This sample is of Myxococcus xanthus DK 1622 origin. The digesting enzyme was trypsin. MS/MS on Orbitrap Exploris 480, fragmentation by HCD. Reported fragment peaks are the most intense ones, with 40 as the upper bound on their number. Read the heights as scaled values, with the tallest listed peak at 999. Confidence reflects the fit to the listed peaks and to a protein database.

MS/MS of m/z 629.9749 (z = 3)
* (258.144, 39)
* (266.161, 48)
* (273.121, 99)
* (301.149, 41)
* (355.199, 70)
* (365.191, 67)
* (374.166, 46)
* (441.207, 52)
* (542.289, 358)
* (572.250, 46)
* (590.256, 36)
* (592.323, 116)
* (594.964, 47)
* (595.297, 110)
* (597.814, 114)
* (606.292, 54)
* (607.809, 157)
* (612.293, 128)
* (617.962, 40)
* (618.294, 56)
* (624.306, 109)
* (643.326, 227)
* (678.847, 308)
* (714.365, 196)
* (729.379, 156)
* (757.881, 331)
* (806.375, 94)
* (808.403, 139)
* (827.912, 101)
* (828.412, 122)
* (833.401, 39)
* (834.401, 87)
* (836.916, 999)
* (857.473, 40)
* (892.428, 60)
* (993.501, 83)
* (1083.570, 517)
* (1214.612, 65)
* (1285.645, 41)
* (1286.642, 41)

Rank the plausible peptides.
SQGTSAAAMPEKHFQAAR - confident, 99%

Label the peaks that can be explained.
258.144: internal EK, 266.161: internal KH, 273.121: b3, 301.149: internal SAAA, 355.199: internal PEK, 365.191: y6++, 374.166: b4, 542.289: y9++, 592.323: y5, 607.809: y10++, 624.306: precursor-NH3+++, 643.326: y11++, 678.847: y12++, 714.365: y13++, 729.379: y6, 757.881: y14++, 808.403: y15++, 827.912: y16-H2O++, 828.412: y16-H2O++ M+1, 836.916: y16++, 857.473: y7, 892.428: y17-NH3++, 1083.570: y9, 1214.612: y10, 1285.645: y11, 1286.642: y11 M+1

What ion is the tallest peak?
Peak at m/z 836.916, assigned y16++: the last 16 residues (GTSAAAMPEKHFQAAR), charge 2+.

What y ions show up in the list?
y5, y6, y7, y9, y10, y11, y12, y13, y14, y15 and y16.

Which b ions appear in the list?
b3 and b4.